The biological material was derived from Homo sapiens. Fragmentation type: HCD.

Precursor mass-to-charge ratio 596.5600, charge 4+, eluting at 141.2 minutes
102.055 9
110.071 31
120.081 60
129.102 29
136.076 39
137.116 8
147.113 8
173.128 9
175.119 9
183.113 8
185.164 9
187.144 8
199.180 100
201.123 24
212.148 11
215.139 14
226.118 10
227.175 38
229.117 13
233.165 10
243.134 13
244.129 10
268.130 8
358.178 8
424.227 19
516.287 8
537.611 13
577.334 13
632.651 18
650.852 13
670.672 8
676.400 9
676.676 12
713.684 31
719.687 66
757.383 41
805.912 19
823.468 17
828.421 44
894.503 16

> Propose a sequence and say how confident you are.
1. LLEEDKPEEPTAHAFVSTLTR (prob. 99%)

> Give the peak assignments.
[(102.055, "imm E"), (110.071, "imm H"), (120.081, "imm F"), (175.119, "y(1)"), (187.144, "int(TL-CO)"), (199.180, "a(2)"), (215.139, "int(TL)"), (227.175, "b(2)"), (243.134, "int(LE)"), (244.129, "int(DK)"), (516.287, "y(9)²⁺"), (577.334, "y(5)"), (650.852, "y(12)²⁺"), (676.400, "y(6)"), (676.676, "y(18)³⁺"), (719.687, "y(19)³⁺"), (757.383, "y(20)³⁺"), (823.468, "y(7)"), (828.421, "y(15)²⁺"), (894.503, "y(8)")]

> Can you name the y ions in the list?
y1, y5, y6, y7, y8, y9, y12, y15, y18, y19 and y20.

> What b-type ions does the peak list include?
b2.

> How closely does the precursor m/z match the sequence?
theoretical_mz=596.5590; error=+1.8 ppm.